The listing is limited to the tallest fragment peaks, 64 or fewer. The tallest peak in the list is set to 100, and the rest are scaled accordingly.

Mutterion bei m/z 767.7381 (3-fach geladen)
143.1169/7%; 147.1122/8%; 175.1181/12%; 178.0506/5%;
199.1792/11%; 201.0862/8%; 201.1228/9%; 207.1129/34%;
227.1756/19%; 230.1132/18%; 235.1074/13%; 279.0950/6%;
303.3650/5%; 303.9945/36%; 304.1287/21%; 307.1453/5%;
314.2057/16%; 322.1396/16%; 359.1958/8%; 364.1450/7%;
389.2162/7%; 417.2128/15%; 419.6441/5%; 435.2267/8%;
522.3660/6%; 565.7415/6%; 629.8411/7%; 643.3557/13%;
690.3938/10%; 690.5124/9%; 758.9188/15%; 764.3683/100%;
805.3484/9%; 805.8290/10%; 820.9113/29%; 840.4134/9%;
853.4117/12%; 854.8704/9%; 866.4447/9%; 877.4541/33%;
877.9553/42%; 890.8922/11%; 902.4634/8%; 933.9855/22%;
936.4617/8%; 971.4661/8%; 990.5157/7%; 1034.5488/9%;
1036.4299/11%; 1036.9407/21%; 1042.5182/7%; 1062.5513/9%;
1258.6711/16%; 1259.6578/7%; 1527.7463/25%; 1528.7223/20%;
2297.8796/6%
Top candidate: AYSLILLPAEEEETVGARPDK, probability 90%
PTMs: none
Chemical formula: C102H165N25O35
Precursor error: +1.1 ppm
Share of listed intensity explained: 55%
Backbone bonds with an ion: 9 of 20
Taxon: Bos taurus
Neutral mass: 2300.192 Da
Order not shown by the fragments: A1-Y2, P8-V15, G16-R18, P19-D20
Marked peaks:
- y14++, 764.3683
- y16++ isotope, 877.9553
- a2, 207.1129
- y16++, 877.4541
- y15++, 820.9113
- y14, 1527.7463
- y17++, 933.9855
- b3-H2O, 304.1287
- int. LI, 227.1756
- int. SLI, 314.2057
- b3, 322.1396
- b4-H2O, 417.2128
- b2, 235.1074
- y6, 643.3557
- int. LI-CO, 199.1792
- int. SL, 201.1228
- y1, 147.1122
- int. AE, 201.0862
- b4, 435.2267
- y3, 359.1958

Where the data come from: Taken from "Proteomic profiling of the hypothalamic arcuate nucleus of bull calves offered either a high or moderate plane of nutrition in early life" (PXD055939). Organism: Bos taurus. Recorded for this sample: material: hypothalamic arcuate nucleus. Protease for the digest: trypsin. Acquired on Q Exactive HF with HCD.